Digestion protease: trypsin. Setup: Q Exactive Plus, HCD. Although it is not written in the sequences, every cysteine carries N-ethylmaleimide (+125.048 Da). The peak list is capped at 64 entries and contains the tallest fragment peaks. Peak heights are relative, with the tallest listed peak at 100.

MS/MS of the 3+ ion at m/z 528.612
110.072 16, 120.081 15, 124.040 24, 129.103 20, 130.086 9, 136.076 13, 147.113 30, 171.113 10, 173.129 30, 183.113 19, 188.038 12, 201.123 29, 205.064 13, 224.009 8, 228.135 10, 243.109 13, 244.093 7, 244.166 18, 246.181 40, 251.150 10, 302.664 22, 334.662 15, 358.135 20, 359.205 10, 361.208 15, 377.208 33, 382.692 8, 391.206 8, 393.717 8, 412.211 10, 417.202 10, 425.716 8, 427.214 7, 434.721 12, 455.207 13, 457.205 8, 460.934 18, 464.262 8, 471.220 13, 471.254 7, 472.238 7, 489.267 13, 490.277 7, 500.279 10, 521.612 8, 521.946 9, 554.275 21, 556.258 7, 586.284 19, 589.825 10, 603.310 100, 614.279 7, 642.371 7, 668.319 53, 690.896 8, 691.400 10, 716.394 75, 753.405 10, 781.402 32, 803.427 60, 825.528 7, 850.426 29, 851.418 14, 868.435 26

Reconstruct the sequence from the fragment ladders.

For precursor m/z 528.612 and charge 3+: neutral mass 1582.814 Da.

The y-ion series, read from the C-terminus, with a start of 19.018 (water plus a proton):
y1 147.113: +128.095 = K
y2 246.181: +99.068 = V
y3 361.208: +115.027 = D
y4 489.267: +128.059 = Q
y5 603.310: +114.043 = N
y6 716.394: +113.084 = L/I
y7 803.427: +87.033 = S
Subtracting the last y ion from MH+: 780.39 = unidentified residues

b ladder from the N-terminus, baseline proton = 1.007:
b2 205.064: +204.057 = a gap that could be G + M(+15.99)
b4 455.207: +250.143 = a gap that could be H + L/I
b5 554.275: +99.068 = V
b6 668.319: +114.044 = N
b7 781.402: +113.083 = L/I
b8 868.435: +87.033 = S

What the steps support is [204.057][250.143]VNLSLNQDVK; they leave the rest open. L is written for L/I.

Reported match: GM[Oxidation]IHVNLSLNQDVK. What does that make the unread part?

204.057 Da is GM[Oxidation], whose residues add up to 204.057.
250.143 Da is IH, whose residues add up to 250.143.
Its calculated mass is 1582.814 Da, and the precursor gives 1582.814.

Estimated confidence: 99%
Interpreted peaks: y1 (147.11) | y2 (246.18) | y3 (361.21) | y4 (489.27) | y5 (603.31) | y6 (716.39) | y7 (803.43) | b2 (205.06) | b4 (455.21) | b5 (554.28) | b6 (668.32) | b6²⁺ (334.66) | b7 (781.40) | b7²⁺ (391.21) | b8 (868.44) | b8²⁺ (434.72) | y1-H2O (129.10) | y1-NH3 (130.09) | y4-H2O (471.25) | y4-NH3 (472.24) | y5-NH3 (586.28) | b5-CH4SO (490.28) | b7-NH3²⁺ (382.69) | b8-H2O (850.43) | b8-H2O²⁺ (425.72) | a4 (427.21) | a7 (753.41) | int(LS-CO) (173.13) | int(LS-H2O) (183.11) | int(LS) (201.12) | int(NL) (228.14) | int(NQ) (243.11) | int(QD) (244.09) | int(IH) (251.15) | int(NQD) (358.14) | int(NQDV) (457.21) | int(IHVN) (464.26) | int(LNQD) (471.22) | imm H (110.07)